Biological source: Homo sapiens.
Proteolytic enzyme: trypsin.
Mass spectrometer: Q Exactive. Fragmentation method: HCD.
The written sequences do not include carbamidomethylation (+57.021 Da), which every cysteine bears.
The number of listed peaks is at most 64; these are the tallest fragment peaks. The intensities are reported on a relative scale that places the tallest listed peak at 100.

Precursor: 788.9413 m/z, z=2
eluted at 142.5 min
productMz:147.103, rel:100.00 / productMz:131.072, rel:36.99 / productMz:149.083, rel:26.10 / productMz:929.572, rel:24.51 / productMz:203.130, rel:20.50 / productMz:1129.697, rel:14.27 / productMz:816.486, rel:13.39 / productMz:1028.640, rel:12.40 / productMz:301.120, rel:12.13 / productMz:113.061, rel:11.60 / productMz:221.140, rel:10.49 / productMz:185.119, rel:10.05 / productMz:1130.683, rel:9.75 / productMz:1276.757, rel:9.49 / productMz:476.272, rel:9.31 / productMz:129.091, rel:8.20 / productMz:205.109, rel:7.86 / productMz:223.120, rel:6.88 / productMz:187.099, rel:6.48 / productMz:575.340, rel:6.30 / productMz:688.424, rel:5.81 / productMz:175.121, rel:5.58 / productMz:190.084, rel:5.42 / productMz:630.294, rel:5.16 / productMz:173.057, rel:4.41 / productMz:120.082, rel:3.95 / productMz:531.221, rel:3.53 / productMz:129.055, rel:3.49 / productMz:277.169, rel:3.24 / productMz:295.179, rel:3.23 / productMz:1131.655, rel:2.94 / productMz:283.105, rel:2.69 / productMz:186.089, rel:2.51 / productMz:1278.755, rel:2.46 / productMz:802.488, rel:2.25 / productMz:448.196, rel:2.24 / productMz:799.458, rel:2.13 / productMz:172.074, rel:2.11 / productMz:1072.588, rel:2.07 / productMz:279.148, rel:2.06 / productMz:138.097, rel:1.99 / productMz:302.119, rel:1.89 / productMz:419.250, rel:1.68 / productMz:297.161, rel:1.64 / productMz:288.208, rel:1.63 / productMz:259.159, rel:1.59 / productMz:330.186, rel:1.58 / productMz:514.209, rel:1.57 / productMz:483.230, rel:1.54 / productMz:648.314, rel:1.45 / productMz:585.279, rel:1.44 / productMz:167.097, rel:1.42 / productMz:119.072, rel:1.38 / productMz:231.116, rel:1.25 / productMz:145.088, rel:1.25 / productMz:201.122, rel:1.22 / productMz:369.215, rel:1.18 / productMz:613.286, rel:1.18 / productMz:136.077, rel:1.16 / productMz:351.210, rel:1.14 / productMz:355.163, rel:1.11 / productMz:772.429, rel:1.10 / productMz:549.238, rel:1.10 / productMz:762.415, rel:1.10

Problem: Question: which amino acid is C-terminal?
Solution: It is arginine (R).

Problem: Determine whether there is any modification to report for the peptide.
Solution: None to report.

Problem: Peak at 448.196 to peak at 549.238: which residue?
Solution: It works out to 101.042, which fits threonine (T) (residue mass 101.048).

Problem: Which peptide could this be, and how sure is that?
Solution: DGQFTVIQLVGMLR
Certainty: near certain, 99%

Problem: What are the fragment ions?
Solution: 175.121 y1; 288.208 y2; 419.250 y3; 476.272 y4; 575.340 y5; 688.424 y6; 816.486 y7; 929.572 y8; 1028.640 y9; 1129.697 y10; 1276.757 y11; 173.057 b2; 301.120 b3; 448.196 b4; 549.238 b5; 648.314 b6; 799.458 y7-17; 283.105 b3-18; 531.221 b5-18; 630.294 b6-18; 120.082 imm F

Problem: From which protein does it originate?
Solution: Ephrin type-A receptor 7 (EPHA7, Q15375), residues 727 to 740 (other genes whose proteins hold it: 5).

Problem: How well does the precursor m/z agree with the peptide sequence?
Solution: Expected m/z 788.9294; deviation +15.1 ppm.